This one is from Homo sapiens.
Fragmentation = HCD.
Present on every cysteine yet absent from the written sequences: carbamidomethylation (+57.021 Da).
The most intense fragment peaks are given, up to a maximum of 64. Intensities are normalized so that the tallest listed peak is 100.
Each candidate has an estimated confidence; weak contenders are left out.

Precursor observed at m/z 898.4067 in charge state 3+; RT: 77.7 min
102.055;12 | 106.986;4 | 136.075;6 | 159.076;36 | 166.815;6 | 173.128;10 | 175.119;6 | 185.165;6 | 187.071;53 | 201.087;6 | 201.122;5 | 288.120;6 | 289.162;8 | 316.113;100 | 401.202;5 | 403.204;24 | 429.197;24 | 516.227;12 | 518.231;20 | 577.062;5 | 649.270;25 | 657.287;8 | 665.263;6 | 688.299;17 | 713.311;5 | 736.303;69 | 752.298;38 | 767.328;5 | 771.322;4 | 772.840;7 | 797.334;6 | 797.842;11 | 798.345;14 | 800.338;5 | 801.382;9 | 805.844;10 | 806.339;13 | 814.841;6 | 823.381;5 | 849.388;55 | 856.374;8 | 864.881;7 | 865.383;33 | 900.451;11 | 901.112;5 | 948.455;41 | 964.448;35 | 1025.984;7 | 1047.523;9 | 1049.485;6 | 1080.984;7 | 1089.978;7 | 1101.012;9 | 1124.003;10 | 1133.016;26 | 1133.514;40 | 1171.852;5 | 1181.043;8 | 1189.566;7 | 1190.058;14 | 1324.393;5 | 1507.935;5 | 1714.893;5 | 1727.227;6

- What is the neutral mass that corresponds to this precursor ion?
  Subtract 1.00728 from the m/z and multiply the result by 3: 2692.198 Da.

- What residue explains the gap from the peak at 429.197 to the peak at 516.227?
  The peaks are 87.030 apart, matching serine (S) with residue mass 87.032.

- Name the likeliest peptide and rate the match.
  DAELSQM[+15.9949]QSHISDTSVVLSMDNNR (0.99)

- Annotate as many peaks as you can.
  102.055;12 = imm. E | 106.986;4 = ? | 136.075;6 = ? | 159.076;36 = a2 | 166.815;6 = ? | 173.128;10 = internal LS-CO | 175.119;6 = y1 | 185.165;6 = ? | 187.071;53 = b2 | 201.087;6 = internal AE | 201.122;5 = internal LS | 288.120;6 = a3 | 289.162;8 = y2 | 316.113;100 = b3 | 401.202;5 = a4 | 403.204;24 = y3 | 429.197;24 = b4 | 516.227;12 = b5 | 518.231;20 = y4 | 577.062;5 = ? | 649.270;25 = y5 | 657.287;8 = ? | 665.263;6 = ? | 688.299;17 = ? | 713.311;5 = ? | 736.303;69 = y6 | 752.298;38 = ? | 767.328;5 = ? | 771.322;4 = b14-H2O 2+ | 772.840;7 = ? | 797.334;6 = ? | 797.842;11 = ? | 798.345;14 = ? | 800.338;5 = ? | 801.382;9 = ? | 805.844;10 = ? | 806.339;13 = ? | 814.841;6 = b15-H2O 2+ | 823.381;5 = ? | 849.388;55 = y7 | 856.374;8 = ? | 864.881;7 = ? | 865.383;33 = ? | 900.451;11 = ? | 901.112;5 = ? | 948.455;41 = y8 | 964.448;35 = ? | 1025.984;7 = ? | 1047.523;9 = y9 | 1049.485;6 = ? | 1080.984;7 = y19-NH3 2+ | 1089.978;7 = ? | 1101.012;9 = y20-CH4SO 2+ | 1124.003;10 = y20-H2O 2+ | 1133.016;26 = y20 2+ | 1133.514;40 = y20 2+ 13C | 1171.852;5 = ? | 1181.043;8 = y21-NH3 2+ | 1189.566;7 = y21 2+ | 1190.058;14 = y21 2+ 13C | 1324.393;5 = ? | 1507.935;5 = ? | 1714.893;5 = ? | 1727.227;6 = ?